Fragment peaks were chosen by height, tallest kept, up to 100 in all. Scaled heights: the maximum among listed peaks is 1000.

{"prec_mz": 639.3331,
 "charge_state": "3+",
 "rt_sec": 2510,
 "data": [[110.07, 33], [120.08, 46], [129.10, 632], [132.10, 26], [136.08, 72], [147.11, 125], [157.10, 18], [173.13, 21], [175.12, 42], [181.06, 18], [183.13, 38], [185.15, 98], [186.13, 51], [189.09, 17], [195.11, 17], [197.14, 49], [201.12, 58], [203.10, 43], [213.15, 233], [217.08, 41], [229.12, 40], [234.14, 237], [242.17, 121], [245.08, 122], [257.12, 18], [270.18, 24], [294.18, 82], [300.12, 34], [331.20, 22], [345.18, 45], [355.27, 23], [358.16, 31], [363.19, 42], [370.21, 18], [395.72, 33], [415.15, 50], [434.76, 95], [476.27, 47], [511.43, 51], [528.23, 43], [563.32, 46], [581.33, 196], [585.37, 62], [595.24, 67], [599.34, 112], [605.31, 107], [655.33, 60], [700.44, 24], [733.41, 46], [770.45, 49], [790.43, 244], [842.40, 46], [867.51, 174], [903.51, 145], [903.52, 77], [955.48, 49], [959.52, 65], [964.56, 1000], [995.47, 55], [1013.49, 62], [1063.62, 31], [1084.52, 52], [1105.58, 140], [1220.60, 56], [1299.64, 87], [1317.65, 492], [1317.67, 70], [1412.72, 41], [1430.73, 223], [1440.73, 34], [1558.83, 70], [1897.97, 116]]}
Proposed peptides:
* EDLKLPDSDLGKEIESK (very strong, 99%)
Modified residues: none | Theoretical neutral mass: 1914.9786 Da | Precursor error: -0.6 ppm | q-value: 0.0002 | Observed mass: 1914.977 Da | Order not shown by the fragments: E1-D2, S8-D9
Labelled peaks: 147.11 (y1), 234.14 (y2), 363.19 (y3), 476.27 (y4), 605.31 (y5), 733.41 (y6), 790.43 (y7), 395.72 (y7^2), 903.51 (y8), 1105.58 (y10), 1220.60 (y11), 1317.65 (y12), 1430.73 (y13), 1558.83 (y14), 245.08 (b2), 358.16 (b3), 599.34 (b5), 1013.49 (b9), 1440.73 (b13), 129.10 (y1-H2O), 345.18 (y3-H2O), 1299.64 (y12-H2O), 1412.72 (y13-H2O), 581.33 (b5-H2O), 995.47 (b9-H2O), 217.08 (a2), 201.12 (int. DL-CO), 229.12 (int. DL), 300.12 (int. PDS), 415.15 (int. PDSD), 528.23 (int. PDSDL)

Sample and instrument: Taxon: Acipenser baerii. Protein digestion was performed with trypsin. Measurements were performed with Orbitrap Exploris 480 as the instrument.